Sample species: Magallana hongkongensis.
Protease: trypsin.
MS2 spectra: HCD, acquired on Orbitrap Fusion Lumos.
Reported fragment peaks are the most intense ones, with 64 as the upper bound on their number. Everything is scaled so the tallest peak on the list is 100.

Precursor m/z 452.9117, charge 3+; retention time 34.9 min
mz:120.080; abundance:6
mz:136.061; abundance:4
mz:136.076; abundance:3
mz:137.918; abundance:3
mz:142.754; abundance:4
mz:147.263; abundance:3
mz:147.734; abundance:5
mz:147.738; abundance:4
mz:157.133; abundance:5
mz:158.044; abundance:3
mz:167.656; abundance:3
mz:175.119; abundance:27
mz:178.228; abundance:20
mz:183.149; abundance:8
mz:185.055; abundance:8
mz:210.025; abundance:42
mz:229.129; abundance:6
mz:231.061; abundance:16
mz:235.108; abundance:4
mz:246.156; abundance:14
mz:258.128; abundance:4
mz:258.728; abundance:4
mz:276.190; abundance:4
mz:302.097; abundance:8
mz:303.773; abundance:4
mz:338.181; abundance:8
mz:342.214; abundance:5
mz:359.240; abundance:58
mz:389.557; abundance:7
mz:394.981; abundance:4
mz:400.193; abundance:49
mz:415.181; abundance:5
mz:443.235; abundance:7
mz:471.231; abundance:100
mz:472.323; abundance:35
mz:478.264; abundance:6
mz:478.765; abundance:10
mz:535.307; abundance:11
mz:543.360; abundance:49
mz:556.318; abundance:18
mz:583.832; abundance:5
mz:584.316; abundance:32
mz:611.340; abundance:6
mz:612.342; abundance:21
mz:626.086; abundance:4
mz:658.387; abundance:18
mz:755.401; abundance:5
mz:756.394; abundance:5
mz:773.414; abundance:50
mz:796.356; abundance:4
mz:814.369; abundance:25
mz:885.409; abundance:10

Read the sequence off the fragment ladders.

Neutral mass 1355.713 Da (precursor m/z 452.9117, 3+).

Start at 19.018 (water plus a proton) and follow the y series from the C-terminus:
y1 175.119: +156.101 = R
y2 246.156: +71.037 = A
y3 359.240: +113.084 = L/I
y4 472.323: +113.083 = L/I
y5 543.360: +71.037 = A
y6 658.387: +115.027 = D
y7 773.414: +115.027 = perhaps D
MH+ - last y ion: 583.31 = residues left unassigned

With a proton (1.007) as the starting point, the b ladder from the N-terminus reads:
b? 400.193: +399.186 = residues left unassigned
b? 471.231: +71.038 = A
b? 584.316: +113.085 = L/I
b? 814.369: +230.053 = perhaps D + D
b? 885.409: +71.040 = A

From these steps alone: {399.186}AL{115.027}DALLAR. L stands for leucine or isoleucine, which have the same mass.

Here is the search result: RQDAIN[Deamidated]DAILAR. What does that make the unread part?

399.186 = RQD (calculated 399.187)
115.027 = N[Deamidated] (calculated 115.027)
The peptide's calculated mass is 1355.716 Da.

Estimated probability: 99%
Peak labels: 471.23: b4; 359.24: y3; 773.41: y7; 400.19: b3; 543.36: y5; 472.32: y4; 584.32: b5; 175.12: y1; 814.37: b7; 658.39: y6; 556.32: a5; 231.06: N[Deamidated]D internal; 246.16: y2; 885.41: b8; 302.10: N[Deamidated]DA internal; 443.24: a4; 229.13: y2-NH3; 755.40: y7-H2O; 756.39: y7-NH3; 342.21: y3-NH3; 415.18: DAIN[Deamidated] internal; 796.36: b7-H2O